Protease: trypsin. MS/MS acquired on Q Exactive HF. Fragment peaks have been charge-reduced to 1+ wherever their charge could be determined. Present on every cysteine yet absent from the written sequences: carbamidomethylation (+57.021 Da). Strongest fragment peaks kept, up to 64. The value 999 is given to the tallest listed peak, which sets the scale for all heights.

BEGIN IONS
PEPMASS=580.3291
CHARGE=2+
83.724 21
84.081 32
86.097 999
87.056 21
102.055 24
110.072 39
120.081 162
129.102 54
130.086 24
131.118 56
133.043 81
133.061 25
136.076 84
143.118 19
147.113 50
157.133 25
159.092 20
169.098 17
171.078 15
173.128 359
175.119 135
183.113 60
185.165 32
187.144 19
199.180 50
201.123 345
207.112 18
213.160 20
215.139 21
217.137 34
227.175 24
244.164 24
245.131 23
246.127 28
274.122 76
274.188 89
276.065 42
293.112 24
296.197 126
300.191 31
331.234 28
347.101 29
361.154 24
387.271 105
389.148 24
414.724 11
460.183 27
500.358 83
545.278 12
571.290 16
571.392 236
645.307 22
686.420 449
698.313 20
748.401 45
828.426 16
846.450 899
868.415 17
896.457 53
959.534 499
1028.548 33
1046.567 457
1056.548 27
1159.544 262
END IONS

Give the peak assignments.
L/I immonium	86.097
y7	846.450
y8	959.534
y9	1046.567
y6	686.420
a2	173.128
b2	201.123
y5	571.392
y1	175.119
b3-H2O	296.197
y3	387.271
y2	274.188
y4	500.358
C(cam) immonium	133.043
LC internal	274.122
b2-H2O	183.113
LI-CO internal	199.180
CD internal	276.065
y9-H2O	1028.548
IV-CO internal	185.165
CDA internal	347.101
LC-CO internal	246.127
LCDA internal	460.183
LCD internal	389.148
SLC internal	361.154
LI internal	227.175
IV internal	213.160
y7-H2O++	414.724

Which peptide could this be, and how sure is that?
1. ISLCDALIVR - 0.99

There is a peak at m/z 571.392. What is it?
Ion: y5. m/z: 571.392. Corresponds to the last 5 residues (ALIVR), charge 1+.

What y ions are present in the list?
y1, y2, y3, y4, y5, y6, y7, y8 and y9.

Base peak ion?
The ion observed at m/z 86.097 is L/I immonium. It represents the immonium ion of leucine or isoleucine.

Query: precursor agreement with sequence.
We calculate m/z 580.3288, so the error is +0.5 ppm.